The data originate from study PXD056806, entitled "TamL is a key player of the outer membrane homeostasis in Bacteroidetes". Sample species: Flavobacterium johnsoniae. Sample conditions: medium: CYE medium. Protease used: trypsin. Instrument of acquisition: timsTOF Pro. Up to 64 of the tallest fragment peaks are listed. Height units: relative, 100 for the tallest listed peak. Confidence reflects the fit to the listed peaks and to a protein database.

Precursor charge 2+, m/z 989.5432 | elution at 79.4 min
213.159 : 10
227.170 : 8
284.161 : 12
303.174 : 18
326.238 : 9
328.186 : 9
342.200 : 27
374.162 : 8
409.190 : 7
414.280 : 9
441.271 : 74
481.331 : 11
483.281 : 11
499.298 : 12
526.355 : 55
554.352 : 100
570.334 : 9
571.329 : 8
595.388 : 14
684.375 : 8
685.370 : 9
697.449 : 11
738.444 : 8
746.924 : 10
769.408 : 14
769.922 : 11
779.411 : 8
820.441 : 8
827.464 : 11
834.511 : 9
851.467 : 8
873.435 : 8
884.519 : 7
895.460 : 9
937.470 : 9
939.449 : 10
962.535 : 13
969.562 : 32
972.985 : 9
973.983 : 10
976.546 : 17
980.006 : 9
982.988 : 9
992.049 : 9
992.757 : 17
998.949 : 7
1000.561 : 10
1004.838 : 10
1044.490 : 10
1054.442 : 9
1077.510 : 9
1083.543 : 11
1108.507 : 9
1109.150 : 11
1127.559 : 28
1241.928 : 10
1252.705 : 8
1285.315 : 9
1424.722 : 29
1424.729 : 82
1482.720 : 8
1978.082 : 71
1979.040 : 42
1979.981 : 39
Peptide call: VLDLLPSLEWQNAPVGAR [near certain]
Precursor error: +1.8 ppm | Share of listed intensity explained: 47% | Bond coverage: 10 of 17 | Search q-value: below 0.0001 | From protein: ATP-dependent endonuclease of the OLD family-like protein (Fjoh_3655, A5FDQ0) | Protein positions: 101-118 | Observed mass: 1977.072 Da
Peak assignments:
| m/z | ion |
|---|---|
| 303.174 | y3 |
| 499.298 | y5 |
| 570.334 | y6 |
| 684.375 | y7 |
| 1127.559 | y10 |
| 1424.729 | y13 |
| 769.408 | y14++ |
| 213.159 | b2 |
| 328.186 | b3 |
| 441.271 | b4 |
| 554.352 | b5 |
| 738.444 | b7 |
| 526.355 | a5 |
| 1978.082 | parent |
| 342.200 | internal LDL |